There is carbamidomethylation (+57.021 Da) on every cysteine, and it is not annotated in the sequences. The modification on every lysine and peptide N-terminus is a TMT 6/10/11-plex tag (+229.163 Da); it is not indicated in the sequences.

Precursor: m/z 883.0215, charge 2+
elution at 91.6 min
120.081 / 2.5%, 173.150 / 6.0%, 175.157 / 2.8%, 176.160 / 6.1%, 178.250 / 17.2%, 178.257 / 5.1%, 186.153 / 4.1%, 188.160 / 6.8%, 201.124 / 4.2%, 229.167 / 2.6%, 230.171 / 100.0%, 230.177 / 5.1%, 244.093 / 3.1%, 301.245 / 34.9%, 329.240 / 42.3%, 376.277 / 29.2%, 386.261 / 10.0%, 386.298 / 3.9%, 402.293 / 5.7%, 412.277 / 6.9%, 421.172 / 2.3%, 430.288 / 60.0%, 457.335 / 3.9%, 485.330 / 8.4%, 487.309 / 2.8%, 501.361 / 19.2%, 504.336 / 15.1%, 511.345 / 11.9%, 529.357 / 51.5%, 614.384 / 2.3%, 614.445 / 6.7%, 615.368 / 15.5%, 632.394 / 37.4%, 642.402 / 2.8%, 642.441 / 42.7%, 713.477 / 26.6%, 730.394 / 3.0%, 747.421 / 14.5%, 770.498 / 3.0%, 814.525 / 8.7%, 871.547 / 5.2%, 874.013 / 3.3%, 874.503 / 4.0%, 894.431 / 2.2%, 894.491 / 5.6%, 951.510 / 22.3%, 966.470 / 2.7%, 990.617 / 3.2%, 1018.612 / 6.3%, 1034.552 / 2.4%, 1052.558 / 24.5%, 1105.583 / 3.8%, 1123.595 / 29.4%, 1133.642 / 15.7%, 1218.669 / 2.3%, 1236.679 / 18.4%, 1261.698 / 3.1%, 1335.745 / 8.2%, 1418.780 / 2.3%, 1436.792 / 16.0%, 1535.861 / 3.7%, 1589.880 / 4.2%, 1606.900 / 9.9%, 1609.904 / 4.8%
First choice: VTVIATGFDQQK - 99%
Mods: only the fixed ones
Elemental formula: C74[13C]8H135N17[15N]2O23
Precursor mass error: +5.5 ppm
Backbone bonds with an ion: 11 of 11
Species: Desulfitobacterium hafniense
Order not fixed by the main ion series: none
Peaks accounted for: 120.081 [imm F] | 201.124 [internal-TV] | 230.171 [cleaved tag] | 244.093 [internal-DQ] | 301.245 [a(1)] | 329.240 [b(1)] | 376.277 [y(1)] | 402.293 [a(2)] | 412.277 [b(2)-H2O] | 421.172 [internal-TGFD] | 430.288 [b(2)] | 487.309 [y(2)-NH3] | 501.361 [a(3)] | 504.336 [y(2)] | 511.345 [b(3)-H2O] | 529.357 [b(3)] | 614.384 [y(3)-H2O] | 614.445 [a(4)] | 615.368 [y(3)-NH3] | 632.394 [y(3)] | 642.441 [b(4)] | 713.477 [b(5)] | 730.394 [y(4)-NH3] | 747.421 [y(4)] | 814.525 [b(6)] | 871.547 [b(7)] | 874.013 [prec-H2O^2] | 874.503 [prec-NH3^2] | 894.491 [y(5)] | 951.510 [y(6)] | 990.617 [a(8)] | 1018.612 [b(8)] | 1034.552 [y(7)-H2O] | 1052.558 [y(7)] | 1105.583 [y(8)-H2O] | 1123.595 [y(8)] | 1133.642 [b(9)] | 1218.669 [y(9)-H2O] | 1236.679 [y(9)] | 1261.698 [b(10)] | 1335.745 [y(10)] | 1418.780 [y(11)-H2O] | 1436.792 [y(11)]

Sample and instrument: Sample species: Desulfitobacterium hafniense DCB-2. Experimental condition: strain: DCB-2; material: cells; extract: OFF-Gel peptide fraction; fraction: 04. The digesting enzyme was trypsin. Mass spectrometer: Orbitrap Fusion Lumos. Fragmentation method: HCD.